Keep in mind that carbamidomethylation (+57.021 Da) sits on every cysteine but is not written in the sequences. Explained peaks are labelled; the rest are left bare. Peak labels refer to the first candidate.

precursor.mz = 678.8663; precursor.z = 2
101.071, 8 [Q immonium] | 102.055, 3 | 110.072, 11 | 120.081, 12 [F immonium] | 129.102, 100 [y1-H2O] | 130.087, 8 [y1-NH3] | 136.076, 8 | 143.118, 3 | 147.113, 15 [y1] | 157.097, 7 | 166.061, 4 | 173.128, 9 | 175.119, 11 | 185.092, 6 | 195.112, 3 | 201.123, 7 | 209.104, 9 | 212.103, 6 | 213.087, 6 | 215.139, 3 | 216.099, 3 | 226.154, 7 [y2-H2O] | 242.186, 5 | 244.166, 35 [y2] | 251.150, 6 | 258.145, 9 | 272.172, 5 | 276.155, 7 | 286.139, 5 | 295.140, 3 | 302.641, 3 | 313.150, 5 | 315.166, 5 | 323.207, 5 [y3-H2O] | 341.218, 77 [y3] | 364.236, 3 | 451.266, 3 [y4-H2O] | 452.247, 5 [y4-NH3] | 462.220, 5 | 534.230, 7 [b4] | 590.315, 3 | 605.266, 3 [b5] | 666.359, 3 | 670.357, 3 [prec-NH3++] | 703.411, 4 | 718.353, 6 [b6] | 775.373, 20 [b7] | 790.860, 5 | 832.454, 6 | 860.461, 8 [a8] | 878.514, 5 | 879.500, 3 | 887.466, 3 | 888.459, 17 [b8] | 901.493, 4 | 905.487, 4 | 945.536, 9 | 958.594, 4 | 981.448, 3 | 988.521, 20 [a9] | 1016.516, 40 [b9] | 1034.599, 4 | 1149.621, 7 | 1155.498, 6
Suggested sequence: DRFDAIGIQPPK
Confidence in the match: secure, 99%
Other possibilities: nothing close
Mods: none; Chemical formula: C61H97N17O18; Calculated mass: 1355.7197 Da; Bonds covered: 8 of 11; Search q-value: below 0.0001; Source protein: 26s protease regulatory subunit 6a (EmuJ_001190500, A0A068XYP6); Species: Echinococcus multilocularis

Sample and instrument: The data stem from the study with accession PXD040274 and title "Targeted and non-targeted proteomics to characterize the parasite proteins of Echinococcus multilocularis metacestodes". The sample is from Echinococcus multilocularis. The sample: material: metacestode vesicle tissue; method: nanoLC C18, Q Exactive, data-dependent label-free. Enzyme used for proteolysis: trypsin. The fragmentation method was HCD.